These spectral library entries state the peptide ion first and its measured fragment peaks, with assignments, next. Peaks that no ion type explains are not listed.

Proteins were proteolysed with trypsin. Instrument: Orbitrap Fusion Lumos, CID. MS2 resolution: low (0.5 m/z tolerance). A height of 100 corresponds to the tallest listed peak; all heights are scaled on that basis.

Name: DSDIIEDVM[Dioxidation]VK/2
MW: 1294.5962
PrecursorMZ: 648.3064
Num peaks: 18
246.2 10 y2
318.0 26 b3
403.1 23 a4
409.3 8 y3
431.1 34 b4
432.1 12 b4 13C
544.2 33 b5
623.4 37 y5
638.9 77 prec-H2O 2+
673.3 20 b6
674.2 10 b6 13C
735.3 9 y6-NH3
752.4 60 y6
753.4 23 y6 13C
865.4 100 y7
866.4 47 y7 13C
978.5 8 y8
1093.4 8 y9
Confidence in the match: high